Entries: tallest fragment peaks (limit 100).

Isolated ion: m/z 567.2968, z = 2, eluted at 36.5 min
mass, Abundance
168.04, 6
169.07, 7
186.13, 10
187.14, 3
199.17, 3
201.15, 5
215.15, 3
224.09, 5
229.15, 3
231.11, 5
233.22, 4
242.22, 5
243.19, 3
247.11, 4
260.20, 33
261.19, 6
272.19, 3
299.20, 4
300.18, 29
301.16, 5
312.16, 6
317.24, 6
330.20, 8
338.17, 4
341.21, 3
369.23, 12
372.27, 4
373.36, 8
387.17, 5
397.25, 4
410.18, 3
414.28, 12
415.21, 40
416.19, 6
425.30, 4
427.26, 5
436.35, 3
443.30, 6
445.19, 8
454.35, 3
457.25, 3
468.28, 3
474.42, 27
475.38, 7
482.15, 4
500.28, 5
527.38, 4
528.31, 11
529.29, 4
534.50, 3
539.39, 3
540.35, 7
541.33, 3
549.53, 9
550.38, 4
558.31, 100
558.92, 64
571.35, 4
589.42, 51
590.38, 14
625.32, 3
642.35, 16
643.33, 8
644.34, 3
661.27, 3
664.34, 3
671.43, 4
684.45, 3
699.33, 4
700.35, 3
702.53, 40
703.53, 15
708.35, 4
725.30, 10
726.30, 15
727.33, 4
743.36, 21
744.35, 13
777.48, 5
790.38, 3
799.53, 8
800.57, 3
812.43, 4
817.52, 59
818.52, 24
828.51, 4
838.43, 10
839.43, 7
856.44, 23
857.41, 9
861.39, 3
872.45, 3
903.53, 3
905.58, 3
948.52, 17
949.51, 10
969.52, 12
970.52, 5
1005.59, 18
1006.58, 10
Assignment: QGMDLDTILK
Reliability: firm, 99%
Next best: n/a
Modifications: none
Theoretical neutral mass: 1132.5798 Da
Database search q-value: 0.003
Measured neutral mass: 1132.579 Da
Residues whose order the peaks leave open: L9-K10
Ion assignments:
mz,ion
558.31,precursor-H2O 2+
817.52,y7
589.42,y5
702.53,y6
415.21,b4-NH3
260.20,y2
300.18,b3-NH3
474.42,y4
818.52,y7 isotope
856.44,b8-H2O
743.36,b7-H2O
1005.59,y9
948.52,y8
642.35,b6-H2O
703.53,y6 isotope
590.38,y5 isotope
414.28,b4-H2O
969.52,b9-H2O
528.31,b5-NH3
1006.58,y9 isotope
186.13,b2
949.51,y8 isotope
373.36,y3
799.53,y7-H2O
475.38,y4 isotope
169.07,b2-NH3
168.04,b2-H2O
416.19,b4-NH3 isotope
317.24,b3
242.22,y2-H2O
527.38,b5-H2O
299.20,b3-H2O
529.29,b5-NH3 isotope
684.45,y6-H2O

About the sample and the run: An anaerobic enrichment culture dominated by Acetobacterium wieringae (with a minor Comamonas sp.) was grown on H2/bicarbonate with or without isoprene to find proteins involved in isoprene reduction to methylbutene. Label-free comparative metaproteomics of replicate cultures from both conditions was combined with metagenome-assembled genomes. Recorded for this sample: organism: enrichment culture (Acetobacterium wieringae and Comamonas sp.); material: cells; medium: H2/bicarbonate minimal medium; treatment: isoprene; time: 10 days. Enzymatic digestion was performed using trypsin. Fragmentation was carried out by HCD, with Orbitrap Fusion Lumos as the instrument. MS2 resolution: low (0.5 m/z tolerance).